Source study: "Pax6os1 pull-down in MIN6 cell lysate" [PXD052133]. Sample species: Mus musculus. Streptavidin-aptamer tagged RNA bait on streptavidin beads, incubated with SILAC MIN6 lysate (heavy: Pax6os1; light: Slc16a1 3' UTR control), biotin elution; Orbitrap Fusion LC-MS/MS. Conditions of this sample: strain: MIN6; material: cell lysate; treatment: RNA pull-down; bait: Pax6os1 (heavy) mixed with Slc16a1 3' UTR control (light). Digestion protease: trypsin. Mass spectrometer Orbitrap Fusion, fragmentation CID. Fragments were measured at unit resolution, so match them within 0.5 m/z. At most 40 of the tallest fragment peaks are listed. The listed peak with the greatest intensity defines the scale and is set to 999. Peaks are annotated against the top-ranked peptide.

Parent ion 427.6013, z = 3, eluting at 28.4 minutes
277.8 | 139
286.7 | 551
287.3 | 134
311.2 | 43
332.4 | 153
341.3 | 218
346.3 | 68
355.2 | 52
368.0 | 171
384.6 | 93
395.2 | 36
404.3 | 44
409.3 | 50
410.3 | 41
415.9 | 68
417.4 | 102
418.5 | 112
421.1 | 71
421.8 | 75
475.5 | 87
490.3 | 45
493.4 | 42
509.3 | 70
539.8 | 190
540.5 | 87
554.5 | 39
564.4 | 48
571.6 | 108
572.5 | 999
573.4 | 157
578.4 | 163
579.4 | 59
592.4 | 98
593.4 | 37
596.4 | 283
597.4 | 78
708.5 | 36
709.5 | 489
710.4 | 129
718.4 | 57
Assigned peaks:
y4	475.5
y5 +P	572.5
y5(2+)	286.7
y10(2+)	493.4
b5	509.3
b6 +S	596.4
b7 +L	709.5
b7(2+)	355.2
y5-H2O	554.5
b6-H2O	578.4
b7-H2O(2+)	346.3
y5 M+1	573.4
b6-H2O M+1	579.4
b6 M+1	597.4
b7 M+1	710.4
Hits:
* ER(+10)GGVSLPALK(+8)K(+8) [confident]
Modified residues: a heavy SILAC label on R2, a heavy SILAC label on K11 and a heavy SILAC label on K12 | Elemental formula: C37[13C]18H99N9[15N]8O16 | Theoretical neutral mass: 1279.7822 Da | Mass error: -0.1 ppm | Cleavages seen: 5 of 11 | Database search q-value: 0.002